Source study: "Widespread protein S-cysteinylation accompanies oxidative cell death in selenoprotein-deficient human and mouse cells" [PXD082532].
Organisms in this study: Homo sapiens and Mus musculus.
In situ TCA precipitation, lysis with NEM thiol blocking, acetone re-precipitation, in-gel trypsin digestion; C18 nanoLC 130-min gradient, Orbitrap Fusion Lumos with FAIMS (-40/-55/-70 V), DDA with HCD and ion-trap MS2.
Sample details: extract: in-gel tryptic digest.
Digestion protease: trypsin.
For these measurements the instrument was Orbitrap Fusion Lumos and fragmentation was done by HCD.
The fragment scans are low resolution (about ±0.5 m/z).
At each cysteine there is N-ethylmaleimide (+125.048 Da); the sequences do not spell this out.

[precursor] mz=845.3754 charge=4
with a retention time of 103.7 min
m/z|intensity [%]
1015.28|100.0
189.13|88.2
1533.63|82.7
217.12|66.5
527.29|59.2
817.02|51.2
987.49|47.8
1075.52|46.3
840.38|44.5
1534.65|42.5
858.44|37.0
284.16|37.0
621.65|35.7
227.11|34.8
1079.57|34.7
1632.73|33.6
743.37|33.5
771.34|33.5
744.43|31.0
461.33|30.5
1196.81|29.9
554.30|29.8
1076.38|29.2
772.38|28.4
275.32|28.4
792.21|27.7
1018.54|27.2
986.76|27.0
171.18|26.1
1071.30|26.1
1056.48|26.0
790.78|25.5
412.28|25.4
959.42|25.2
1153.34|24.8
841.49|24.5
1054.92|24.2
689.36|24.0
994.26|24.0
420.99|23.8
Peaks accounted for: y2 at 275.32, y3 at 461.33, y5 at 689.36, y7 at 1018.54, y8 at 1075.52, y11 at 1533.63, y12 at 1632.73, y12²⁺ at 817.02, y15²⁺ at 986.76, y16²⁺ at 1015.28, y17²⁺ at 1079.57, y18²⁺ at 1153.34, y19²⁺ at 1196.81, y26³⁺ at 1054.92, b2 at 217.12, b7 at 743.37, b8 at 840.38, b8²⁺ at 420.99, b9 at 987.49, y19-H2O³⁺ at 792.21, b10-H2O at 1056.48, a2 at 189.13, a9 at 959.42, b8+i at 841.49, y8+i at 1076.38, y11+i at 1534.65
Best candidate: SEPDKADPFSFEGPEIVDCDGCTIDWKK
Confidence: almost certain, 99%
Mods: only the fixed ones | Formula: C149H216N34O52S2 | Calculated mass: 3377.4744 Da | Error: -0.6 ppm | Explained intensity: 70% | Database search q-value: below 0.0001 | Precursor neutral mass: 3377.472 Da